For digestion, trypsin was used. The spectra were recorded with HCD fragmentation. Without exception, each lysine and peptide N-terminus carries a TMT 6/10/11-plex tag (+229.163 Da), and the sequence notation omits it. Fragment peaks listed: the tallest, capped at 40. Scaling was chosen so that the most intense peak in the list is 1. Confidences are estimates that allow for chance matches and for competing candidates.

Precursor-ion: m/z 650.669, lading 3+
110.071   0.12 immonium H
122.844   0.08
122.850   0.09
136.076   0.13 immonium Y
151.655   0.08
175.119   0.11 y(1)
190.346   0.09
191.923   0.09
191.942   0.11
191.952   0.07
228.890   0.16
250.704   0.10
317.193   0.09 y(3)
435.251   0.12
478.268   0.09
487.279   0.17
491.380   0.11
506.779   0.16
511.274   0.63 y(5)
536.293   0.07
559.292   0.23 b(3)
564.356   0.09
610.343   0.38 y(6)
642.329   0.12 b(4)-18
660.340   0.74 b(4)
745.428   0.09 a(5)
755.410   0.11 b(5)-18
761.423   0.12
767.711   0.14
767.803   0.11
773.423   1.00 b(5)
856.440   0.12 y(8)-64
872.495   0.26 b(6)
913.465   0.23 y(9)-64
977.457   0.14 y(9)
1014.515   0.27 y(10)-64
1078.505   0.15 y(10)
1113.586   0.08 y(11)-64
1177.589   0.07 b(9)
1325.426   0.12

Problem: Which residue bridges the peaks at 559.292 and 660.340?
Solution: The gap equals 101.048 and corresponds to threonine (T), which has a residue mass of 101.048.

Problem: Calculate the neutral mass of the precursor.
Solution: Take the m/z, subtract 1.00728, multiply what remains by 3, and you get 1948.985 Da.

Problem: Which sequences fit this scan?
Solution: DVDTLVTGM[Oxidation]YVGHAAR (prob. 99%)

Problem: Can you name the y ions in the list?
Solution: y1, y3, y5, y6, y9 and y10.

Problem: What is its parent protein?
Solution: Probable nitronate monooxygenase (BWR10_10110, A0A171J788), residues 214 to 229.